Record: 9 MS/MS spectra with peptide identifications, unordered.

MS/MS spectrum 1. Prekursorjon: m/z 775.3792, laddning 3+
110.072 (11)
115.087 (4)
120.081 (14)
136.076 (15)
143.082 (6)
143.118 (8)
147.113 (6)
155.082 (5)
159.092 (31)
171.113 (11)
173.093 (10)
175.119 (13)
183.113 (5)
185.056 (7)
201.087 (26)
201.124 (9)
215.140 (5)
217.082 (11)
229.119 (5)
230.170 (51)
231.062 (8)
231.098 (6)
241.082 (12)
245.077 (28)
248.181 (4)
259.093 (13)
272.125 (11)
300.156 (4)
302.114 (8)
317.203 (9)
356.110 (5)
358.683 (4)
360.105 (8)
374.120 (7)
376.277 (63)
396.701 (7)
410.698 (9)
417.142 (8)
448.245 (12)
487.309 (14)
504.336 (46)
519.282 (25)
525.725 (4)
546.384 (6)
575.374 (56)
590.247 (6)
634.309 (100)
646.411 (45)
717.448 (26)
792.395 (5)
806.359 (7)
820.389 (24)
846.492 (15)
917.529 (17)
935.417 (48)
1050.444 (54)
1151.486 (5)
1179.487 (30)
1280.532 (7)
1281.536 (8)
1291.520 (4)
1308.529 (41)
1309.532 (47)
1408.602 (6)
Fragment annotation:
376.277  y1 +K(+229.16)
504.336  y2 +Q
575.374  y3 +A
646.411  y4 +A
717.448  y5 +A
846.492  y6 +E
917.529  y7 +A
317.203  b1 +(+229.16)-S
448.245  b2 +M
519.282  b3 +A
634.309  b4 +D
820.389  b5 +W
935.417  b6 +D
1050.444  b7 +D
1179.487  b8 +E
1308.529  b9 +E
487.309  y2-NH3
792.395  a5
1151.486  a8
1280.532  a9
115.087  int(AA-CO)
143.082  int(AA)
143.118  int(VA-CO)
171.113  int(VA)
173.093  int(AE-CO)
201.087  int(AE)
201.124  int(EV-CO)
217.082  int(DE-CO)
229.119  int(EV)
231.062  int(DD)
231.098  int(EE-CO)
241.082  int(EE-H2O)
245.077  int(DE)
259.093  int(EE)
272.125  int(AEA)
300.156  int(EVA)
302.114  int(DW)
356.110  int(DEE-H2O)
360.105  int(DDE)
374.120  int(DEE)
417.142  int(DWD)
159.092  imm W
230.170  whole tag
1281.536  a9 isotope
1309.532  b9 isotope
Best hit: (+229.16)-SMADWDDEEVAEAAAQK(+229.16) (prob. 0.99)
Mods: a TMT 6/10/11-plex tag on the N-terminus and a TMT 6/10/11-plex tag on K17 | Precursor mass error: +4.9 ppm | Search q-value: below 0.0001

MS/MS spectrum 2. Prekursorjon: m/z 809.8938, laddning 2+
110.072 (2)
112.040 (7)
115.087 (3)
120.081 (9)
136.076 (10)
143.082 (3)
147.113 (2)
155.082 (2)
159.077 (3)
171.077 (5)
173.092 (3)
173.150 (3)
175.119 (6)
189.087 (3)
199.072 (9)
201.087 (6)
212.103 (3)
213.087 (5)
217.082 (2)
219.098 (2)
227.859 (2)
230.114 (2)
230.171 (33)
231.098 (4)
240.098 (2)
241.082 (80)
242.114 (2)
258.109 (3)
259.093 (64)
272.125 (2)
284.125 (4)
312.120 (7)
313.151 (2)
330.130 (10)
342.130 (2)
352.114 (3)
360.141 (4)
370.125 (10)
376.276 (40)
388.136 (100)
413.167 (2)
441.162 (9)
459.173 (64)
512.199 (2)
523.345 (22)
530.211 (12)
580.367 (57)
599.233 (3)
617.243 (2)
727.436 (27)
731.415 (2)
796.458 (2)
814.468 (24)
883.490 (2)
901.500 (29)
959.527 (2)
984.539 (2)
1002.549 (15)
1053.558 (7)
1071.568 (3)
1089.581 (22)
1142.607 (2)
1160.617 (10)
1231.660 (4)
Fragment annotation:
376.276  y1 +K(+229.16)
523.345  y2 +F
580.367  y3 +G
727.436  y4 +F
814.468  y5 +S
901.500  y6 +S
1002.549  y7 +T
1089.581  y8 +S
1160.617  y9 +A
1231.660  y10 +A
259.093  b2 +(+42.01)-SE
388.136  b3 +E
459.173  b4 +A
530.211  b5 +A
617.243  b6 +S
796.458  y5-H2O
883.490  y6-H2O
984.539  y7-H2O
1071.568  y8-H2O
1142.607  y9-H2O
241.082  b2-H2O
370.125  b3-H2O
441.162  b4-H2O
512.199  b5-H2O
599.233  b6-H2O
231.098  a2
360.141  a3
115.087  int(AA-CO)
143.082  int(AA)
159.077  int(AS)
171.077  int(ST-H2O)
173.092  int(EA-CO)
189.087  int(ST)
201.087  int(EA)
212.103  int(AAS-H2O)
230.114  int(AAS)
272.125  int(EAA)
312.120  int(EEA-H2O)
330.130  int(EEA)
120.081  imm F
230.171  whole tag
Best hit: (+42.01)-SEEAASTSSFGFK(+229.16) (prob. 0.99)
Mods: acetylation on the N-terminus and a TMT 6/10/11-plex tag on K13 | Precursor mass error: +0.3 ppm | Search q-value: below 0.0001

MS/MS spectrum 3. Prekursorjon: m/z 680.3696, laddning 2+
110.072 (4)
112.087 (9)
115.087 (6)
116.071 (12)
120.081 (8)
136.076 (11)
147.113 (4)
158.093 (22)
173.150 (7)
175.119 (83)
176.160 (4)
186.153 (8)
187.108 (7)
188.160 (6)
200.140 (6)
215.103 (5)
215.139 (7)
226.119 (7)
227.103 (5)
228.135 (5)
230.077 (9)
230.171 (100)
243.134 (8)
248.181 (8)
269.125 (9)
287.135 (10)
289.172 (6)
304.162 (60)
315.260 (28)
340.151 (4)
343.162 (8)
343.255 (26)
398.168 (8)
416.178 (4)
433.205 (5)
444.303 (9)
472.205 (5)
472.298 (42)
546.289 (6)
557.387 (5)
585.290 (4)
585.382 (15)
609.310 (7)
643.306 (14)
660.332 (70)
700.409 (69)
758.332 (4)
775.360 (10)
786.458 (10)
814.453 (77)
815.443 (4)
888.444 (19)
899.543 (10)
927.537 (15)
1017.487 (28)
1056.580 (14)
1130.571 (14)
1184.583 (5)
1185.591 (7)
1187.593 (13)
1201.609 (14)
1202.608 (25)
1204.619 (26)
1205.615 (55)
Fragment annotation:
175.119  y1 +R
304.162  y2 +E
433.205  y3 +E
546.289  y4 +I
660.332  y5 +N
775.360  y6 +D
888.444  y7 +I
1017.487  y8 +E
343.255  b1 +(+229.16)-I
472.298  b2 +E
585.382  b3 +I
700.409  b4 +D
814.453  b5 +N
927.537  b6 +I
1056.580  b7 +E
158.093  y1-NH3
287.135  y2-NH3
416.178  y3-NH3
643.306  y5-NH3
758.332  y6-NH3
315.260  a1
444.303  a2
557.387  a3
786.458  a5
899.543  a6
200.140  int(NI-CO)
215.139  int(EI-CO)
228.135  int(NI)
230.077  int(DN)
243.134  int(EI)
343.162  int(IDN)
472.205  int(EIDN)
112.087  imm R-NH3
230.171  whole tag
Best hit: (+229.16)-IEIDNIEER (prob. 0.99)
Mods: a TMT 6/10/11-plex tag on the N-terminus | Precursor mass error: +0.1 ppm | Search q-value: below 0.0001

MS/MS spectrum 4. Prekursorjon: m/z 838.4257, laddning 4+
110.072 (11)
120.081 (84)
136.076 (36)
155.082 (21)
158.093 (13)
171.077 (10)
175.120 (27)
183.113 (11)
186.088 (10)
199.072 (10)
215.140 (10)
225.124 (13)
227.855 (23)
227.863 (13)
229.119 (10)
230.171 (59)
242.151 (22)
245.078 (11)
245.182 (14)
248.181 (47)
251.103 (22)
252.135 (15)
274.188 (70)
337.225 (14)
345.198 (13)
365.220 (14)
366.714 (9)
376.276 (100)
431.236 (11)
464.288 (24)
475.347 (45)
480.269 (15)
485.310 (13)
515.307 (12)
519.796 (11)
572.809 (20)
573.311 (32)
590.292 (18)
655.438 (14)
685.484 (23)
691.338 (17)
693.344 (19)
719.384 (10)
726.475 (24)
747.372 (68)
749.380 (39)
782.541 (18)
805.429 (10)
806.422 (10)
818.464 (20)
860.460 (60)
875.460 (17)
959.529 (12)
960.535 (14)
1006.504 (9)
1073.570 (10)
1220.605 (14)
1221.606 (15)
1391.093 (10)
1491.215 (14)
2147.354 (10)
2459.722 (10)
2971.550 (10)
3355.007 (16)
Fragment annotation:
175.120  y1 +R
274.188  y2 +V
252.135  y4 2+ +ND
590.292  y5 +S
691.338  y6 +T
875.460  y8 +AL
345.198  b1 +(+229.16)-D
747.372  b5
860.460  b6 +L
959.529  b7 +V
1073.570  b8 +N
158.093  y1-NH3
719.384  a5
120.081  imm F
230.171  whole tag
960.535  b7 isotope
Best hit: (+229.16)-DVSSELVNAFLQLDEEISQEALTSNDVR (prob. 0.90)
Mods: a TMT 6/10/11-plex tag on the N-terminus | Precursor mass error: +0.3 ppm | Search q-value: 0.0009

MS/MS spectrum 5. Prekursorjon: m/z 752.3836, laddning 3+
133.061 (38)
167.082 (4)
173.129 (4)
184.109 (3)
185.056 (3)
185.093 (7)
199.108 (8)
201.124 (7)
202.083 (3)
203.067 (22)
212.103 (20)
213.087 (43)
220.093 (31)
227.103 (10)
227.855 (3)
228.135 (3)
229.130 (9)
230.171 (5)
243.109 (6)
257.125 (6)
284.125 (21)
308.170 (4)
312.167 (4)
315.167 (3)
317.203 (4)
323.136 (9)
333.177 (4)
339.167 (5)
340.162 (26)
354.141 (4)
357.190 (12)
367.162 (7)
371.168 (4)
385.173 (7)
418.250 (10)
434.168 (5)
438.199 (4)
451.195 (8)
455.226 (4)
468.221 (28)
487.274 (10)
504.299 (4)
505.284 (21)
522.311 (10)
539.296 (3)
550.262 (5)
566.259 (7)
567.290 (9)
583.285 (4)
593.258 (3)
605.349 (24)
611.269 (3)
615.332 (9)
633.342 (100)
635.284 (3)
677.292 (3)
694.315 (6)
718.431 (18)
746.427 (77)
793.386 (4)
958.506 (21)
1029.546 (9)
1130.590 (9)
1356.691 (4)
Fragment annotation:
133.061  y1 +N
220.093  y2 +S
333.177  y3 +L
317.203  b1 +(+229.16)-S
418.250  b2 +T
505.284  b3 +S
633.342  b4 +Q
746.427  b5 +L
958.506  b7 +PD
1029.546  b8 +A
1130.590  b9 +T
1356.691  b11 +PE
202.083  y2-H2O
203.067  y2-NH3
315.167  y3-H2O
487.274  b3-H2O
615.332  b4-H2O
605.349  a4
718.431  a5
173.129  int(LS-CO)
184.109  int(PN-CO)
185.093  int(PD-CO)
199.108  int(TP)
201.124  int(LS)
212.103  int(PN)
213.087  int(PD)
227.103  int(PE)
228.135  int(QV)
229.130  int(QQ-CO)
243.109  int(NQ)
257.125  int(QQ)
284.125  int(PDA)
340.162  int(PNQ)
371.168  int(NQQ)
385.173  int(PDAT)
438.199  int(PEPN)
468.221  int(PNQQ)
566.259  int(PEPNQ)
567.290  int(PNQQV)
611.269  int(PDATPE)
694.315  int(PEPNQQ)
230.171  whole tag
Best hit: (+229.16)-STSQLPDATPEPNQQVLSN (prob. 0.99)
Mods: a TMT 6/10/11-plex tag on the N-terminus | Precursor mass error: +0.4 ppm | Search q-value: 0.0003

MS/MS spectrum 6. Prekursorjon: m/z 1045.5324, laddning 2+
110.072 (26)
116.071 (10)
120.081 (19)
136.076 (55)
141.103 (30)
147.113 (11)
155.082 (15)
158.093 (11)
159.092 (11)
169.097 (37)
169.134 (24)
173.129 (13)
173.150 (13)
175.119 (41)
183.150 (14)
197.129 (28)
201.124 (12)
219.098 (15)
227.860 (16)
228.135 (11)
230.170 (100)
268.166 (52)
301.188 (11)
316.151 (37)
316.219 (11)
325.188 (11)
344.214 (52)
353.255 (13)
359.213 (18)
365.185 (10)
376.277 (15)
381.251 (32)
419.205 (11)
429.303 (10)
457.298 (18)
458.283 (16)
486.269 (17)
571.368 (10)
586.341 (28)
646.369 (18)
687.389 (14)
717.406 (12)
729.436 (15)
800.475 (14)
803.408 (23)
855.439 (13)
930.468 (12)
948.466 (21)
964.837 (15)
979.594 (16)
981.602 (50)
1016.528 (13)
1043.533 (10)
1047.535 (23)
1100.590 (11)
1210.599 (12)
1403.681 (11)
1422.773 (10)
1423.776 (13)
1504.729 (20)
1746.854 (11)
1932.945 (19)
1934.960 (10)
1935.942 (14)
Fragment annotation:
175.119  y1 +R
646.369  y5
717.406  y6 +A
1043.533  y8 +YY
1403.681  y11 +C(+57.02)TV
1504.729  y12 +T
1746.854  y14 +LE
344.214  b1 +(+229.16)-N
457.298  b2 +L
586.341  b3 +E
687.389  b4 +T
948.466  b6 +C(+57.02)T
1047.535  b7 +V
1210.599  b8 +Y
158.093  y1-NH3
419.205  y3-NH3
316.219  a1
429.303  a2
325.188  int(PIN)
120.081  imm F
136.076  imm Y
230.170  whole tag
Best hit: (+229.16)-NLETC(+57.02)TVYYAPINFR (prob. 0.99)
Mods: a TMT 6/10/11-plex tag on the N-terminus and carbamidomethylation on C5 | Precursor mass error: -0.1 ppm | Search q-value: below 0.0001

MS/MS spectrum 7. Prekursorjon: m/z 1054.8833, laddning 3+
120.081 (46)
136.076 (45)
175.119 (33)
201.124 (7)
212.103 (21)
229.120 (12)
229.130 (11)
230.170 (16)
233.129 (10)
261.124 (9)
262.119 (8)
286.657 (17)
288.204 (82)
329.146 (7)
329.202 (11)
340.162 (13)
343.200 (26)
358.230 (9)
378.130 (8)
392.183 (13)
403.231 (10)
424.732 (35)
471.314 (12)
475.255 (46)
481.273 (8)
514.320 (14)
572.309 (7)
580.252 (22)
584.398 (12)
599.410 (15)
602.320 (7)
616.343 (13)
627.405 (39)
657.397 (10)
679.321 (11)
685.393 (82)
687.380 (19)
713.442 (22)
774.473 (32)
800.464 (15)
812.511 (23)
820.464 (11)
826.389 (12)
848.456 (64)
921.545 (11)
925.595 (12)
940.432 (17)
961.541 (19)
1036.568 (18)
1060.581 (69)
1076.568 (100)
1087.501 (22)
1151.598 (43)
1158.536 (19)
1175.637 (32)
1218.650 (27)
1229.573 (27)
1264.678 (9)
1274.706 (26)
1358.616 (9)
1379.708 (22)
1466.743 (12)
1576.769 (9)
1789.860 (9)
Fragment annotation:
175.119  y1 +R
288.204  y2 +L
403.231  y3 +D
616.343  y5 +NV
687.380  y6 +A
800.464  y7 +L
1060.581  y9 +PY
1218.650  y11 +GT
1576.769  y14 +DNE
475.255  b2 +(+229.16)-MN
572.309  b3 +P
685.393  b4 +L
848.456  b5 +Y
961.541  b6 +I
1076.568  b7 +D
1175.637  b8 +V
1274.706  b9 +V
657.397  a4
820.464  a5
201.124  int(ID-CO)
212.103  int(NP)
229.120  int(ID)
233.129  int(PY-CO)
261.124  int(PY)
329.146  int(VDN)
392.183  int(YID)
602.320  int(PLYID)
136.076  imm Y
230.170  whole tag
Best hit: (+229.16)-MNPLYIDVVVGGVDNEGTPYLANVDLR (prob. 0.99)
Mods: a TMT 6/10/11-plex tag on the N-terminus | Precursor mass error: +0.3 ppm | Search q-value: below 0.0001

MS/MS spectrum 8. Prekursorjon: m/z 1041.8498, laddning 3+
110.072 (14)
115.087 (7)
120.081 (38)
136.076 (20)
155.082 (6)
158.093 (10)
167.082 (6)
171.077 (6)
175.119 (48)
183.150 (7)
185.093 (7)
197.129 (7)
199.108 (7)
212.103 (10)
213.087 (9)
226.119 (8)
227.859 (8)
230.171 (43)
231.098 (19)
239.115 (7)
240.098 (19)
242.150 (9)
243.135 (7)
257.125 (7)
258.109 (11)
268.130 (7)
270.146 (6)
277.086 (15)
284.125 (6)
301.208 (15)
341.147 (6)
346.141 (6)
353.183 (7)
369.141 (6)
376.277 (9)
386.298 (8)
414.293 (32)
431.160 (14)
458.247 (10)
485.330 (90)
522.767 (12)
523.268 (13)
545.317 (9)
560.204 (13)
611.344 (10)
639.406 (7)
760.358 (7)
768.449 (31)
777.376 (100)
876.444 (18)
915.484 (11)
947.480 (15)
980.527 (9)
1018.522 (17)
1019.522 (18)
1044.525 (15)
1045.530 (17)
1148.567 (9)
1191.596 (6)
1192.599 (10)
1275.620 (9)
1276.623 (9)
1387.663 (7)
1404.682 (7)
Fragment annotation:
175.119  y1 +R
777.376  y7
876.444  y8 +V
947.480  y9 +A
1018.522  y10 +A
1275.620  y12 +QE
301.208  b1 +(+229.16)-A
414.293  b2 +I
485.330  b3 +A
639.406  b5 +PG
768.449  b6 +E
915.484  b7 +M(+15.99)
1044.525  b8 +E
1191.596  b9 +F
158.093  y1-NH3
980.527  b8-CH4SO
386.298  a2
155.082  int(PG)
197.129  int(VP)
199.108  int(PT)
213.087  int(TE-H2O)
226.119  int(APG)
231.098  int(TE)
240.098  int(QE-H2O)
242.150  int(LQ)
243.135  int(EL)
257.125  int(QQ)
258.109  int(QE)
277.086  int(EM(+15.99))
284.125  int(PGE)
431.160  int(PGEM(+15.99))
560.204  int(PGEM(+15.99)E)
120.081  imm F
230.171  whole tag
1019.522  y10 isotope
1045.530  b8 isotope
1276.623  y12 isotope
Best hit: (+229.16)-AIAPGEM(+15.99)EFSVTELQQEAAVPTSSTER (prob. 0.99)
Mods: a TMT 6/10/11-plex tag on the N-terminus and oxidation on M7 | Precursor mass error: -0.2 ppm | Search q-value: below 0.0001

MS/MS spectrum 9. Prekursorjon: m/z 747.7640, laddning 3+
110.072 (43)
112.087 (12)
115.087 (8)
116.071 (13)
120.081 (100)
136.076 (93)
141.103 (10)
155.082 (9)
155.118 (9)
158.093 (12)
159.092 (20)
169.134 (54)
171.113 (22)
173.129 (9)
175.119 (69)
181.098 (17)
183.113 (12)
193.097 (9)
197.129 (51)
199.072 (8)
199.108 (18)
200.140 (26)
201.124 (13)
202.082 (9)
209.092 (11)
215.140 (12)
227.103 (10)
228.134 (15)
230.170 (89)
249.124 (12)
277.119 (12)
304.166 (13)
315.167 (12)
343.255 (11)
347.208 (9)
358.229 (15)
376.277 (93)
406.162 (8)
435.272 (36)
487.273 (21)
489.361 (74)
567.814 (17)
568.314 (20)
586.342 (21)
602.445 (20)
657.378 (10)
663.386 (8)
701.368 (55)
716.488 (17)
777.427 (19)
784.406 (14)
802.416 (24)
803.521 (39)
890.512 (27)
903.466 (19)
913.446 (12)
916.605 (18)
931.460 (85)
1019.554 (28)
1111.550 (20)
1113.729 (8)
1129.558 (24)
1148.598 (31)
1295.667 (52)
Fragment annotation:
376.277  y1 +K(+229.16)
489.361  y2 +I
602.445  y3 +L
716.488  y4 +N
803.521  y5 +S
916.605  y6 +L
358.229  b1 +(+229.16)-Q
487.273  b2 +E
586.342  b3 +V
701.368  b4 +D
802.416  b5 +T
931.460  b6 +E
1129.558  b8 +PT
784.406  b5-H2O
913.446  b6-H2O
1111.550  b8-H2O
903.466  a6
315.167  int(LSN)
230.170  whole tag
Best hit: (+229.16)-QEVDTEPTPVLSNLIK(+229.16) (prob. 0.99)
Mods: a TMT 6/10/11-plex tag on the N-terminus and a TMT 6/10/11-plex tag on K16 | Precursor mass error: +1.4 ppm | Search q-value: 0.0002

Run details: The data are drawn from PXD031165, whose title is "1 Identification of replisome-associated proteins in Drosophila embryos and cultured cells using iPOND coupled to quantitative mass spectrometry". The sample analysed here came from Drosophila melanogaster. Experimental condition: extract: iPOND streptavidin pull-down of EdU-labelled nascent chromatin; multiplexed conditions: EdU pulse and thymidine chase replicates. Enzyme used for proteolysis: trypsin. Peptide fragmentation: HCD.